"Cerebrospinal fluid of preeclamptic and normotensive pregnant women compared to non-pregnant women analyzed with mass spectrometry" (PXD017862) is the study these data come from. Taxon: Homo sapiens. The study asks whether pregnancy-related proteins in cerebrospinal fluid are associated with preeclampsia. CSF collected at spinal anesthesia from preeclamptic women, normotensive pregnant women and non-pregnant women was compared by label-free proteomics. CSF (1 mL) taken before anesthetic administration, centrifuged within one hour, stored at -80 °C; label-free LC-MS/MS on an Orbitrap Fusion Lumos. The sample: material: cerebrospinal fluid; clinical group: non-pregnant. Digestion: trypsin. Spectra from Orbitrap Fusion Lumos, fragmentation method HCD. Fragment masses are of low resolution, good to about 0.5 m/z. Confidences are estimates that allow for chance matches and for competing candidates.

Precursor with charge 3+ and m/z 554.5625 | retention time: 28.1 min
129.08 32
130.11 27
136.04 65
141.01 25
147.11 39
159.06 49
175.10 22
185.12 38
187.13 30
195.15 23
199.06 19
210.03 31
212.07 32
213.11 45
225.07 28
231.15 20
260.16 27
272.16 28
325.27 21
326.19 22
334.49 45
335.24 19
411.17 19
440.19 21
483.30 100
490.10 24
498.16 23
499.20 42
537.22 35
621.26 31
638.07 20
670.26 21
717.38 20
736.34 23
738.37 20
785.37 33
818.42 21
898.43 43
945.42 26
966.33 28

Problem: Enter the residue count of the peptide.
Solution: The peptide has 14 residues.

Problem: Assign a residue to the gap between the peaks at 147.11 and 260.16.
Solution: Subtraction gives 113.05, which matches the residue mass of leucine or isoleucine (L/I) (113.08).

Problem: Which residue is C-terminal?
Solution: That is lysine (K).

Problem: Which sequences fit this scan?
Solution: GESHWVDDDCEEIK
Assignment confidence: 0.99

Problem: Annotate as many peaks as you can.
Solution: 129.08 [y1-H2O]; 147.11 [y1]; 159.06 [imm. W]; 187.13 [b2]; 195.15 [y3²⁺]; 260.16 [y2]; 411.17 [b4]; 621.26 [y5]; 736.34 [y6]; 738.37 [y12²⁺]; 966.33 [y8]

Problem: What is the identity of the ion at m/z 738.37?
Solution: The identity of the m/z 738.37 peak is y12²⁺: the last 12 residues (SHWVDDDCEEIK), charge 2+.

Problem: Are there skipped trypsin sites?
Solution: No, none.

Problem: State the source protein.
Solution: Autotaxin (ENPP2, Q13822), residues 140 to 153.

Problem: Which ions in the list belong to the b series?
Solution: b2 and b4.